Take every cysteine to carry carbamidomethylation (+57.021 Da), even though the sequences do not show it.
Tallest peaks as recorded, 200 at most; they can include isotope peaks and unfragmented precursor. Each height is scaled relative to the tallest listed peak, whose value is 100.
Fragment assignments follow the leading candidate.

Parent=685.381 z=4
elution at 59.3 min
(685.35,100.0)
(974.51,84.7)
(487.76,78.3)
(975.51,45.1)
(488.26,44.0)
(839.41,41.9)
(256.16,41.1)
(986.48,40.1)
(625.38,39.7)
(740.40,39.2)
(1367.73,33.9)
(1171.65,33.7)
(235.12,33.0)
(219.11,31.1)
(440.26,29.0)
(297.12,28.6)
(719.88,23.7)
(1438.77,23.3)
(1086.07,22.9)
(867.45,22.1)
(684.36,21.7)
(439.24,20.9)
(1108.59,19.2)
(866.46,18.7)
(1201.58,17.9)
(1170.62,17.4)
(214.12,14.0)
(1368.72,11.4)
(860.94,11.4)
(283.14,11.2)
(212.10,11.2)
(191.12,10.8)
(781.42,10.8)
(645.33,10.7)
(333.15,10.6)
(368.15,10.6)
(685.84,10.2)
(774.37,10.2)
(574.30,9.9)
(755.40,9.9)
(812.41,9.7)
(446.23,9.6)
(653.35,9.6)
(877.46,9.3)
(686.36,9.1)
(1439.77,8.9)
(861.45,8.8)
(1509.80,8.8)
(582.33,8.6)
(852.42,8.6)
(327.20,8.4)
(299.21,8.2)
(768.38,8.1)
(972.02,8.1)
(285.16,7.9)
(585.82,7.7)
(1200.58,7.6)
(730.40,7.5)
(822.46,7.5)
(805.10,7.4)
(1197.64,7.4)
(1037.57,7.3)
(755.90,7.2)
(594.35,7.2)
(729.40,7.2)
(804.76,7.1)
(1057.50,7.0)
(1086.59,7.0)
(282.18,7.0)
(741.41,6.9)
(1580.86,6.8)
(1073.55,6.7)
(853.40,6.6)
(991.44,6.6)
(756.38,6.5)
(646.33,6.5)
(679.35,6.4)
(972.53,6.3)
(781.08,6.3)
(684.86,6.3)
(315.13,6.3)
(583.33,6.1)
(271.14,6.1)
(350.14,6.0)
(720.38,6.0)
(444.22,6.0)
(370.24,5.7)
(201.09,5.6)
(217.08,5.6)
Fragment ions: 625.38 = y6 | 740.40 = y7 +N[Deamidated] | 877.46 = y8 +H | 439.24 = y8^2 | 974.51 = y9 +P | 487.76 = y9^2 | 1170.62 = y11 +PV | 585.82 = y11^2 | 972.02 = y18^2 | 781.08 = y22^3 | 804.76 = y23^3 +A | 256.16 = b3 +ALA | 327.20 = b4 +A | 1086.07 = b22^2 | 1197.64 = y23-18^2 | 299.21 = a4 | 214.12 = AAA internal | 271.14 = AAAG internal | 350.14 = PHN[Deamidated] internal | 488.26 = y9^2 iso1 | 741.41 = y7 iso1 | 975.51 = y9 iso1
Best match: ALAAAGLEVTSIRDVTPVPHN[Deamidated]GARPPK [strong]
Mods: deamidation on N21
Theoretical neutral mass: 2737.4875 Da
Bond coverage: 10 of 26
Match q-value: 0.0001
Observed mass: 2737.495 Da

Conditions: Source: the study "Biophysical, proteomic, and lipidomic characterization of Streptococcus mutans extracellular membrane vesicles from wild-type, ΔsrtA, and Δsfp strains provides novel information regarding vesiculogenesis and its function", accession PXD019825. Taxon: Streptococcus mutans serotype C. Sample conditions: material: cytoplasmic membrane; medium: Terleckyj defined medium; genotype: srtA deletion. The peptides result from digestion with trypsin. Source instrument: Q Exactive HF.